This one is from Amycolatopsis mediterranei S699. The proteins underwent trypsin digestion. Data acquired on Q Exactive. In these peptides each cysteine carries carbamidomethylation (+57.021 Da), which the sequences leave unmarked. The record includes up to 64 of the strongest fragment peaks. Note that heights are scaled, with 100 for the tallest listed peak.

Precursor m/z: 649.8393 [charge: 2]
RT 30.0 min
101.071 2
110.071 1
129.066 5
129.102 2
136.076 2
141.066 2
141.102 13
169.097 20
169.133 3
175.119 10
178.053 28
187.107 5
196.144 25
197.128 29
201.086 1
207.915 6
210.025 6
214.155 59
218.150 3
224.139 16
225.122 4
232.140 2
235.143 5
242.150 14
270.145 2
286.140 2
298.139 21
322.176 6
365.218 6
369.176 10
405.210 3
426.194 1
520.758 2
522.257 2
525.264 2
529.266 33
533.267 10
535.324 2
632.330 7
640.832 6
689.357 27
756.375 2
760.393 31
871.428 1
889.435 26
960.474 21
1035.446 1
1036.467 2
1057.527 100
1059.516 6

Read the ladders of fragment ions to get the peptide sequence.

Precursor record: m/z 649.8393 | charge 2+ | neutral mass 1297.664 Da.

For the y series, read from the C-terminus and start from water plus a proton (19.018):
y1 175.119: +156.101 = R
y3 405.210: +230.091 = a gap, perhaps E + T, or M + V
y4 533.267: +128.057 = Q
y5 632.330: +99.063 = V
y6 689.357: +57.027 = G
y7 760.393: +71.036 = A
y8 889.435: +129.042 = E
y9 960.474: +71.039 = A
y10 1057.527: +97.053 = P
Final y -> MH+: 241.14 = a gap, perhaps L/I + Q

Sequence with mass gaps: [241.14 Da]PAEAGVQ[230.091 Da]R.

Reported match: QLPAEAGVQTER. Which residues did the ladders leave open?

Gap 241.14 -> QL (241.143)
Gap 230.091 -> TE (230.090)
The whole peptide comes to 1297.663 Da, against 1297.664 measured.

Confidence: 99%
Fragment assignments: 101.071: a(1); 129.066: int. AG; 141.102: int. PA-CO; 169.097: int. PA; 175.119: y(1); 201.086: int. AE; 214.155: a(2); 224.139: b(2)-H2O; 225.122: b(2)-NH3; 242.150: b(2); 298.139: int. PAE; 322.176: b(3)-NH3; 369.176: int. PAEA; 405.210: y(3); 426.194: int. PAEAG; 520.758: y(10)-NH3 2+; 522.257: b(5)-NH3; 525.264: int. PAEAGV; 529.266: y(10) 2+; 533.267: y(4); 632.330: y(5); 640.832: prec-H2O 2+; 689.357: y(6); 760.393: y(7); 871.428: y(8)-H2O; 889.435: y(8); 960.474: y(9); 1057.527: y(10)